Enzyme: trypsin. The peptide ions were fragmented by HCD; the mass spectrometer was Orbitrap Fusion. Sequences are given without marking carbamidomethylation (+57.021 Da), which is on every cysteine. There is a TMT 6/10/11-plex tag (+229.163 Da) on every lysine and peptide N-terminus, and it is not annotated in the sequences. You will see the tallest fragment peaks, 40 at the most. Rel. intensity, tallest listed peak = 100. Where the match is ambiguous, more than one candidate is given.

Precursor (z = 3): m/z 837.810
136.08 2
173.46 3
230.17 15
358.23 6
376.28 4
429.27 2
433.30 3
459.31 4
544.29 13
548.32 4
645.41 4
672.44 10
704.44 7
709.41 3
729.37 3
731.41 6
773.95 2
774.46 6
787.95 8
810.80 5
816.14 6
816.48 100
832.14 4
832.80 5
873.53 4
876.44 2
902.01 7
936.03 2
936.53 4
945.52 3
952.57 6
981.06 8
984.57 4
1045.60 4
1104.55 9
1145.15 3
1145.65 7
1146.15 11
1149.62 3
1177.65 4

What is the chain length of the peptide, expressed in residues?
A total of 16 residues.

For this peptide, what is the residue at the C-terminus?
Lysine (K)

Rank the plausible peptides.
1) QAN[Deamidated]GQFIDKLVESVM[Oxidation]K - 99%

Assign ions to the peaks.
| m/z | ion |
|---|---|
| 376.28 | y1 +K |
| 709.41 | y4 +SVM[Oxidation] |
| 704.44 | y8++ |
| 984.57 | y13++ |
| 358.23 | b1 +Q |
| 429.27 | b2 +A |
| 544.29 | b3 +N[Deamidated] |
| 729.37 | b5 +GQ |
| 876.44 | b6 +F |
| 1104.55 | b8 +ID |
| 731.41 | b9++ +K |
| 787.95 | b10++ +L |
| 902.01 | b12++ +VE |
| 945.52 | b13++ +S |
| 459.31 | y2-CH4SO |
| 645.41 | y4-CH4SO |
| 774.46 | y5-CH4SO |
| 873.53 | y6-CH4SO |
| 672.44 | y8-CH4SO++ |
| 952.57 | y13-CH4SO++ |
| 816.48 | p-CH4SO+++ |
| 832.14 | p-NH3+++ |
| 230.17 | whole tag |

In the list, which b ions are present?
b1, b2, b3, b5, b6, b8, b9, b10, b12 and b13.